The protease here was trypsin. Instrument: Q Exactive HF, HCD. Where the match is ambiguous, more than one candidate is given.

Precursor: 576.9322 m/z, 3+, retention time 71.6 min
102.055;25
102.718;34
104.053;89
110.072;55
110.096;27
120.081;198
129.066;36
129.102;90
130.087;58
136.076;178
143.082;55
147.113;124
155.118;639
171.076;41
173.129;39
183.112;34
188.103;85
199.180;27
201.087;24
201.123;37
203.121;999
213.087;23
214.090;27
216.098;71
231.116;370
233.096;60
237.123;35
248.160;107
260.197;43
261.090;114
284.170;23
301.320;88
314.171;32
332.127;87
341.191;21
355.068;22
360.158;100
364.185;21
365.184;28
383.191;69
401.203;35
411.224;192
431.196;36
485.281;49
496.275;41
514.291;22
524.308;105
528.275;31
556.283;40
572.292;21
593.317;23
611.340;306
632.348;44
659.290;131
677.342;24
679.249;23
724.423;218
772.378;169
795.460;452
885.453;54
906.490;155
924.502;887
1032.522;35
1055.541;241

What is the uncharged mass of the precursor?
Multiplying (m/z − 1.00728) by 3 gives a neutral mass of 1727.775 Da.

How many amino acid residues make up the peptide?
The peptide is 16 residues long.

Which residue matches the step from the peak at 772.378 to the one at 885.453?
Observed difference: 113.075. Matching residue: leucine or isoleucine (L/I). Residue mass: 113.084.

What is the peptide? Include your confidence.
  NTYGTGCFLLCNTGHK, firm, 99%

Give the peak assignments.
imm H = 110.072, imm F = 120.081, y1-H2O = 129.102, y1-NH3 = 130.087, imm Y = 136.076, y1 = 147.113, a2 = 188.103, b2 = 216.098, y2 = 284.170, y3 = 341.191, y5 = 556.283, y6 = 659.290, b7-H2O = 679.249, y7 = 772.378, y8 = 885.453, y9 = 1032.522
Apparently also in the isolation window: VMEALSLYTK/2 at m/z 577.81, with b2 = 231.116, y2 = 248.160, b3 = 360.158, y3 = 411.224, b4 = 431.196, y4 = 524.308, y5 = 611.340, y6 = 724.423, y7 = 795.460, y8 = 924.502, y9 = 1055.541